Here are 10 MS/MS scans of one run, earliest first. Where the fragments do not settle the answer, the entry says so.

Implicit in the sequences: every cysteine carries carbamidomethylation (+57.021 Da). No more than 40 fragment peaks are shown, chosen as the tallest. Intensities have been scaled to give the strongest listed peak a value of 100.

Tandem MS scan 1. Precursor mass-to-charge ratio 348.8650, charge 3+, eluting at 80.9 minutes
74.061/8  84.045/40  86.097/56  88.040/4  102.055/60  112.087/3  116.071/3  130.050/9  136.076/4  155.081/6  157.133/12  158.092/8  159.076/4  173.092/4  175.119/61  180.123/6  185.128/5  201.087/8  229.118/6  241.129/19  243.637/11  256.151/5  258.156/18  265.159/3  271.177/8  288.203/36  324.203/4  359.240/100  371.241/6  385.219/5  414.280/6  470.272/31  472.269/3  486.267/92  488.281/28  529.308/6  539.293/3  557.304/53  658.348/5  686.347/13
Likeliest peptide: TRLDAEAIR
Match confidence: probable, 95%
Peaks accounted for:
74.061/8[a1]  84.045/40[E-H2O immonium]  86.097/56[L/I immonium]  88.040/4[D immonium]  102.055/60[E immonium]  112.087/3[R-NH3 immonium]  116.071/3[unassigned]  130.050/9[unassigned]  136.076/4[unassigned]  155.081/6[unassigned]  157.133/12[internal AI-CO]  158.092/8[y1-NH3]  159.076/4[unassigned]  173.092/4[internal AE-CO]  175.119/61[y1]  180.123/6[y3++]  185.128/5[internal AI]  201.087/8[internal AE]  229.118/6[internal LD]  241.129/19[b2-NH3]  243.637/11[b4++]  256.151/5[unassigned]  258.156/18[b2]  265.159/3[unassigned]  271.177/8[y2-NH3]  288.203/36[y2]  324.203/4[unassigned]  359.240/100[y3]  371.241/6[b3]  385.219/5[internal RLD]  414.280/6[unassigned]  470.272/31[y4-H2O]  472.269/3[y8++]  486.267/92[b4]  488.281/28[y4]  529.308/6[a5]  539.293/3[b5-H2O]  557.304/53[b5]  658.348/5[a6]  686.347/13[b6]

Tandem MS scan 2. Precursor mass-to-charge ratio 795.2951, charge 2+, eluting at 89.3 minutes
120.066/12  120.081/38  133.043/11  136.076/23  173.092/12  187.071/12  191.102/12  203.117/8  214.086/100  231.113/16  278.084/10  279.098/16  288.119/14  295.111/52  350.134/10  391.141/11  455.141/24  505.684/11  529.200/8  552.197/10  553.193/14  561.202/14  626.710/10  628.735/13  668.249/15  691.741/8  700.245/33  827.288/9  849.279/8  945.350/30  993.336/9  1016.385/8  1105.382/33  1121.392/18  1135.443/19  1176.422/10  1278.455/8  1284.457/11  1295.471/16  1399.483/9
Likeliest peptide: FM[Oxidation]CPCHGSQYDAT
Match confidence: confident, 99%
Peaks accounted for:
120.066/12[y1]  120.081/38[F immonium]  133.043/11[C(cam) immonium]  136.076/23[Y immonium]  173.092/12[y2-H2O]  187.071/12[internal DA]  191.102/12[y2]  203.117/8[unassigned]  214.086/100[unassigned]  231.113/16[b2-CH4SO]  278.084/10[unassigned]  279.098/16[internal YD]  288.119/14[y3-H2O]  295.111/52[b2]  350.134/10[internal YDA]  391.141/11[b3-CH4SO]  455.141/24[b3]  505.684/11[unassigned]  529.200/8[unassigned]  552.197/10[b4]  553.193/14[unassigned]  561.202/14[b9++]  626.710/10[unassigned]  628.735/13[unassigned]  668.249/15[unassigned]  691.741/8[unassigned]  700.245/33[b11++]  827.288/9[unassigned]  849.279/8[b6]  945.350/30[unassigned]  993.336/9[b8]  1016.385/8[unassigned]  1105.382/33[unassigned]  1121.392/18[b9]  1135.443/19[y10]  1176.422/10[unassigned]  1278.455/8[y11-NH3]  1284.457/11[b10]  1295.471/16[y11]  1399.483/9[b11]

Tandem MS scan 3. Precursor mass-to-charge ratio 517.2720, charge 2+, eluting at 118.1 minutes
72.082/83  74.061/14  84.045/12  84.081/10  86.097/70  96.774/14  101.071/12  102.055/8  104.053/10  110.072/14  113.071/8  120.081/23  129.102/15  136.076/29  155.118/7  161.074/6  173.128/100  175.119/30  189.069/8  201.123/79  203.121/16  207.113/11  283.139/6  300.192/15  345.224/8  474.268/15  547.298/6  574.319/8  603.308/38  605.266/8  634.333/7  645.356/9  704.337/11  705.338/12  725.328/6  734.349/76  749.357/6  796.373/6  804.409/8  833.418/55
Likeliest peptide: SLVMEEVAR
Match confidence: confident, 99%
Peaks accounted for:
72.082/83[V immonium]  74.061/14[unassigned]  84.045/12[E-H2O immonium]  84.081/10[unassigned]  86.097/70[L/I immonium]  96.774/14[unassigned]  101.071/12[unassigned]  102.055/8[E immonium]  104.053/10[M immonium]  110.072/14[unassigned]  113.071/8[unassigned]  120.081/23[unassigned]  129.102/15[unassigned]  136.076/29[unassigned]  155.118/7[unassigned]  161.074/6[unassigned]  173.128/100[a2]  175.119/30[y1]  189.069/8[unassigned]  201.123/79[b2]  203.121/16[unassigned]  207.113/11[unassigned]  283.139/6[unassigned]  300.192/15[b3]  345.224/8[y3]  474.268/15[y4]  547.298/6[unassigned]  574.319/8[unassigned]  603.308/38[y5]  605.266/8[unassigned]  634.333/7[unassigned]  645.356/9[unassigned]  704.337/11[unassigned]  705.338/12[unassigned]  725.328/6[unassigned]  734.349/76[y6]  749.357/6[unassigned]  796.373/6[unassigned]  804.409/8[unassigned]  833.418/55[y7]

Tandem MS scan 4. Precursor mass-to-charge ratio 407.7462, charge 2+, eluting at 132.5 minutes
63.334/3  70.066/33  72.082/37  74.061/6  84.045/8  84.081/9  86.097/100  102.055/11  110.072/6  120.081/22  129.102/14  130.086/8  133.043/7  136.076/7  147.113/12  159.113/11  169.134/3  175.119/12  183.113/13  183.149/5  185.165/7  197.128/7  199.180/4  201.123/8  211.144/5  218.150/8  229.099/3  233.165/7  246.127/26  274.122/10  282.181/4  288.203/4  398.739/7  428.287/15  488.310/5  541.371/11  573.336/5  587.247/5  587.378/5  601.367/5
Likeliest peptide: CLLPLAK
Match confidence: probable, 95%
Peaks accounted for:
63.334/3[unassigned]  70.066/33[P immonium]  72.082/37[unassigned]  74.061/6[unassigned]  84.045/8[unassigned]  84.081/9[K-NH3 immonium]  86.097/100[L/I immonium]  102.055/11[unassigned]  110.072/6[unassigned]  120.081/22[unassigned]  129.102/14[y1-H2O]  130.086/8[y1-NH3]  133.043/7[a1]  136.076/7[unassigned]  147.113/12[y1]  159.113/11[unassigned]  169.134/3[unassigned]  175.119/12[unassigned]  183.113/13[unassigned]  183.149/5[internal LP-CO]  185.165/7[unassigned]  197.128/7[unassigned]  199.180/4[unassigned]  201.123/8[y2-NH3]  211.144/5[internal LP]  218.150/8[y2]  229.099/3[unassigned]  233.165/7[unassigned]  246.127/26[a2]  274.122/10[b2]  282.181/4[internal PLA]  288.203/4[unassigned]  398.739/7[parent-H2O++]  428.287/15[y4]  488.310/5[unassigned]  541.371/11[y5]  573.336/5[unassigned]  587.247/5[unassigned]  587.378/5[unassigned]  601.367/5[unassigned]

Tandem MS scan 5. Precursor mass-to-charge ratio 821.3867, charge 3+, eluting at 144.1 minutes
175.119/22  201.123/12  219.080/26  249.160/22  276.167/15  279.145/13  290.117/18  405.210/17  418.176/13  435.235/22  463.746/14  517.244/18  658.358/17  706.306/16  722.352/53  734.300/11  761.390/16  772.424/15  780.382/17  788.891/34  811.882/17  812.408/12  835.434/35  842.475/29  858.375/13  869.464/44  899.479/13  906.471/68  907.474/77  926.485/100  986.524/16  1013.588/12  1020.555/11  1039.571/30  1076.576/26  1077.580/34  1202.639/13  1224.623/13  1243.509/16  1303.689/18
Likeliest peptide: MAAQ[Deamidated]VEDGPCVTYIGPGGAGHFVK
Match confidence: likely, 65%
Other possibilities: MAAQVEDGPCVTYIGPGGAGHFVK selected as M+1 (unlikely, 25%)
Deamidation and a 13C precursor both add about 1 Da.
Peaks accounted for, assuming the first:
175.119/22[unassigned]  201.123/12[unassigned]  219.080/26[unassigned]  249.160/22[unassigned]  276.167/15[unassigned]  279.145/13[unassigned]  290.117/18[unassigned]  405.210/17[unassigned]  418.176/13[unassigned]  435.235/22[y9++]  463.746/14[y10++]  517.244/18[unassigned]  658.358/17[unassigned]  706.306/16[unassigned]  722.352/53[unassigned]  734.300/11[unassigned]  761.390/16[unassigned]  772.424/15[unassigned]  780.382/17[unassigned]  788.891/34[unassigned]  811.882/17[unassigned]  812.408/12[unassigned]  835.434/35[unassigned]  842.475/29[unassigned]  858.375/13[unassigned]  869.464/44[y9]  899.479/13[unassigned]  906.471/68[unassigned]  907.474/77[unassigned]  926.485/100[y10]  986.524/16[unassigned]  1013.588/12[unassigned]  1020.555/11[unassigned]  1039.571/30[y11]  1076.576/26[unassigned]  1077.580/34[unassigned]  1202.639/13[y12]  1224.623/13[unassigned]  1243.509/16[b12-NH3]  1303.689/18[y13]

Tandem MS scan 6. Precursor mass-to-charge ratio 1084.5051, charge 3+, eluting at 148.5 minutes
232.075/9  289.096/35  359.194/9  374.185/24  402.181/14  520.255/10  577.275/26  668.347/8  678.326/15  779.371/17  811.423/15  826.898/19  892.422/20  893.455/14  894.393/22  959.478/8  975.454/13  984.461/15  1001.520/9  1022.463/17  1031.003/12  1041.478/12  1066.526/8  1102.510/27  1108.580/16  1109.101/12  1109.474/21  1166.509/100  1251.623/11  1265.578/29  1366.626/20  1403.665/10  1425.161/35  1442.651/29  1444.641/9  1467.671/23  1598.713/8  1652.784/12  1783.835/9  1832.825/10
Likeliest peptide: ACGLPGVRPGTSCEPIMTTVGSQDTTGPM[Oxidation]TR selected as M+1
Match confidence: probable, 90%
Other possibilities: ACGLPGVRPGTSCEPIMTTVGSQDTTGP[Oxidation]MTR selected as M+1 (unlikely, 5%)
The peaks do not settle the modification site.
Peaks accounted for, assuming the first:
232.075/9[b2]  289.096/35[b3]  359.194/9[internal TTVG]  374.185/24[a4]  402.181/14[b4]  520.255/10[y4]  577.275/26[y5]  668.347/8[unassigned]  678.326/15[y6]  779.371/17[y7]  811.423/15[b8]  826.898/19[b16++]  892.422/20[b17++]  893.455/14[unassigned]  894.393/22[y8]  959.478/8[unassigned]  975.454/13[unassigned]  984.461/15[b19-H2O++]  1001.520/9[unassigned]  1022.463/17[y9]  1031.003/12[unassigned]  1041.478/12[unassigned]  1066.526/8[unassigned]  1102.510/27[y11-CH4SO]  1108.580/16[unassigned]  1109.101/12[unassigned]  1109.474/21[unassigned]  1166.509/100[y11]  1251.623/11[unassigned]  1265.578/29[y12]  1366.626/20[y13]  1403.665/10[unassigned]  1425.161/35[y27++]  1442.651/29[b14]  1444.641/9[unassigned]  1467.671/23[y14]  1598.713/8[y15]  1652.784/12[b16]  1783.835/9[b17]  1832.825/10[unassigned]

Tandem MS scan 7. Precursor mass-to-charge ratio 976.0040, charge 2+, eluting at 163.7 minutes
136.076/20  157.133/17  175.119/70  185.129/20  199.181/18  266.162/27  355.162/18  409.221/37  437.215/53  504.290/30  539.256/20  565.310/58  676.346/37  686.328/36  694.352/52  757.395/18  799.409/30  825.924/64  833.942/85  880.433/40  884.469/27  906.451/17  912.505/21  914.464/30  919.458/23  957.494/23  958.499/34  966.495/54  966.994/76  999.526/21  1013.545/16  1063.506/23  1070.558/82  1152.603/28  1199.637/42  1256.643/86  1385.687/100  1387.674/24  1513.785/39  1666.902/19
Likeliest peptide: IGEHKEWGTLIFNYSR selected as M+1
Match confidence: confident, 99%
Peaks accounted for:
136.076/20[Y immonium]  157.133/17[unassigned]  175.119/70[y1]  185.129/20[unassigned]  199.181/18[unassigned]  266.162/27[internal HK]  355.162/18[unassigned]  409.221/37[a4]  437.215/53[b4]  504.290/30[unassigned]  539.256/20[y4]  565.310/58[b5]  676.346/37[b6-H2O]  686.328/36[y5]  694.352/52[b6]  757.395/18[y12++]  799.409/30[y6]  825.924/64[y13++]  833.942/85[unassigned]  880.433/40[b7]  884.469/27[unassigned]  906.451/17[unassigned]  912.505/21[unassigned]  914.464/30[unassigned]  919.458/23[unassigned]  957.494/23[unassigned]  958.499/34[unassigned]  966.495/54[parent-H2O++]  966.994/76[parent-NH3++]  999.526/21[unassigned]  1013.545/16[y8]  1063.506/23[unassigned]  1070.558/82[y9]  1152.603/28[unassigned]  1199.637/42[unassigned]  1256.643/86[y10]  1385.687/100[y11]  1387.674/24[unassigned]  1513.785/39[y12]  1666.902/19[unassigned]

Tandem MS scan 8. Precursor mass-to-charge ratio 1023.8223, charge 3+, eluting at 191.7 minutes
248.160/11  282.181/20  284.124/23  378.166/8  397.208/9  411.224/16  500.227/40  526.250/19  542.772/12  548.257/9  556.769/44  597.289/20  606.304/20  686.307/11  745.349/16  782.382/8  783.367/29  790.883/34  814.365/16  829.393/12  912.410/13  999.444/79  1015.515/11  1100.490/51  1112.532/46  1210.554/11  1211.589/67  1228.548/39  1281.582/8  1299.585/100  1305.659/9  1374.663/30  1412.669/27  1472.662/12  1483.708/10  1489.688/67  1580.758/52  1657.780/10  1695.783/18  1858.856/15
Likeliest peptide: not identified

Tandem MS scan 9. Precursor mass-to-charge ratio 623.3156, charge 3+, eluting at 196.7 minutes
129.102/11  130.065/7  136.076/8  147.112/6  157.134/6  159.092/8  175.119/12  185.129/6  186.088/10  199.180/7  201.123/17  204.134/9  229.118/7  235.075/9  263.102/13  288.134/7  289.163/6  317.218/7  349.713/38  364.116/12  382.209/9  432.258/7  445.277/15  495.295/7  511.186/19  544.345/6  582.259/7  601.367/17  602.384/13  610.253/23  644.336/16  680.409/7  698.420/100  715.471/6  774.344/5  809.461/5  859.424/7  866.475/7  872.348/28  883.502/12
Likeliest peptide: M[Oxidation]SEFVFN[Deamidated]IGQPGVGALGK
Match confidence: probable, 90%
Peaks accounted for:
129.102/11[y1-H2O]  130.065/7[unassigned]  136.076/8[unassigned]  147.112/6[y1]  157.134/6[internal AL-CO]  159.092/8[unassigned]  175.119/12[unassigned]  185.129/6[internal AL]  186.088/10[internal GQ]  199.180/7[unassigned]  201.123/17[internal N[Deamidated]I-CO]  204.134/9[y2]  229.118/7[internal N[Deamidated]I]  235.075/9[b2]  263.102/13[internal FN[Deamidated]]  288.134/7[unassigned]  289.163/6[unassigned]  317.218/7[y3]  349.713/38[y8++]  364.116/12[b3]  382.209/9[internal QPGV]  432.258/7[unassigned]  445.277/15[y5]  495.295/7[internal PGVGAL]  511.186/19[b4]  544.345/6[y6]  582.259/7[a5]  601.367/17[y7]  602.384/13[unassigned]  610.253/23[b5]  644.336/16[unassigned]  680.409/7[unassigned]  698.420/100[y8]  715.471/6[unassigned]  774.344/5[unassigned]  809.461/5[unassigned]  859.424/7[unassigned]  866.475/7[y10-NH3]  872.348/28[b7]  883.502/12[y10]

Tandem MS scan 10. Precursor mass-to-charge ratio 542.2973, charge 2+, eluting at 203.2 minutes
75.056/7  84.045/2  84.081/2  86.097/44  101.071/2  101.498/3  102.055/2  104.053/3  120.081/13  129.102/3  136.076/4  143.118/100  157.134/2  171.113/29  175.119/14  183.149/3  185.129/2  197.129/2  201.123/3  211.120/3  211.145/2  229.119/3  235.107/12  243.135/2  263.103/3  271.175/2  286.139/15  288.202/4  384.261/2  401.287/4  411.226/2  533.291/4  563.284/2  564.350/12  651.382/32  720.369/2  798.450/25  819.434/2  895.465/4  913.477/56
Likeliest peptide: GIDFSYLLR
Match confidence: confident, 99%
Peaks accounted for:
75.056/7[unassigned]  84.045/2[unassigned]  84.081/2[unassigned]  86.097/44[L/I immonium]  101.071/2[unassigned]  101.498/3[unassigned]  102.055/2[unassigned]  104.053/3[unassigned]  120.081/13[F immonium]  129.102/3[unassigned]  136.076/4[Y immonium]  143.118/100[a2]  157.134/2[unassigned]  171.113/29[b2]  175.119/14[y1]  183.149/3[unassigned]  185.129/2[unassigned]  197.129/2[unassigned]  201.123/3[internal ID-CO]  211.120/3[unassigned]  211.145/2[unassigned]  229.119/3[internal ID]  235.107/12[internal FS]  243.135/2[unassigned]  263.103/3[internal DF]  271.175/2[y2-NH3]  286.139/15[b3]  288.202/4[y2]  384.261/2[y3-NH3]  401.287/4[y3]  411.226/2[unassigned]  533.291/4[parent-H2O++]  563.284/2[unassigned]  564.350/12[y4]  651.382/32[y5]  720.369/2[unassigned]  798.450/25[y6]  819.434/2[unassigned]  895.465/4[y7-H2O]  913.477/56[y7]

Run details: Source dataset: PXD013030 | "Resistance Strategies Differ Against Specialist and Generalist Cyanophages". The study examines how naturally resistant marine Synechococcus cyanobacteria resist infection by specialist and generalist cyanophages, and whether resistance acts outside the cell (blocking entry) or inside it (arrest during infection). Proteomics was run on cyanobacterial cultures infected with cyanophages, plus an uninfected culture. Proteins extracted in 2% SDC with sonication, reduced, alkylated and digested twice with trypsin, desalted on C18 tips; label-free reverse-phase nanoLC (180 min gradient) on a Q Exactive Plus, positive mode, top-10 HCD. Sample conditions: organism: Synechococcus; treatment: cyanophage infection. Digestion enzyme: trypsin. The method of fragmentation was HCD.